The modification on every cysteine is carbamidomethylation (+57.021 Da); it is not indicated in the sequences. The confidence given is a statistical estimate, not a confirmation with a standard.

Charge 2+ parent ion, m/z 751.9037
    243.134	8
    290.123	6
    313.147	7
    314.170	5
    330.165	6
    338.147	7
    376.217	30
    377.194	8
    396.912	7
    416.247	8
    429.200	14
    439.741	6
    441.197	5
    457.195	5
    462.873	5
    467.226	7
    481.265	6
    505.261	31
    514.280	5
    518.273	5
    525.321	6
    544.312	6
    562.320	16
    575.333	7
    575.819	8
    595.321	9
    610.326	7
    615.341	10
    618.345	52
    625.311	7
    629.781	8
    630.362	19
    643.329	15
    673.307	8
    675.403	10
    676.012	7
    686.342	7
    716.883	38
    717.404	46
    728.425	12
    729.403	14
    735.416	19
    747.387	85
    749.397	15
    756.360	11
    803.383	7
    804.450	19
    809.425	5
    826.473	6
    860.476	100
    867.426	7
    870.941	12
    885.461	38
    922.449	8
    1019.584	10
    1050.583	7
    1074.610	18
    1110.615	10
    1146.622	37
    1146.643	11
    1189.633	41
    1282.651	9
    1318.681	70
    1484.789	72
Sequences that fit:
- ALEDK(hib)LELESAAK (90%)
Modified residues: hydroxyisobutyrylation on K5
Elemental formula: C65H111N15O25
Calculated monoisotopic mass: 1501.7876 Da
Intensity explained: 48%
Backbone bonds with an ion: 8 of 12
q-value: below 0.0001
Source protein: Golgin subfamily A member 4 (Golga4, Q91VW5)
Location: 1639-1651
Order not fixed by the main ion series: A1-L2, S10-K13
Peaks accounted for: 243.134 int LE, 314.170 b3, 330.165 int DK(hib), 376.217 y4, 429.200 b4, 505.261 y5, 595.321 y10++, 615.341 a5, 618.345 y6, 625.311 b5-H2O, 643.329 b5, 747.387 y7, 860.476 y8, 885.461 b7, 1074.610 y9, 1189.633 y10, 1318.681 y11

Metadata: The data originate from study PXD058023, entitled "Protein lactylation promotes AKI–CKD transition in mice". The origin of the sample is Mus musculus. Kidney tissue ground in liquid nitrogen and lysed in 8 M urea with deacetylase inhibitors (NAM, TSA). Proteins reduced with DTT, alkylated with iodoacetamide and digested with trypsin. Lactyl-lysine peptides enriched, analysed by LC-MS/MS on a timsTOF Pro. The sample: material: kidney. Protease: trypsin. Measurements were performed with timsTOF Pro as the instrument. The software merged each recognised isotope cluster into one peak at charge 1.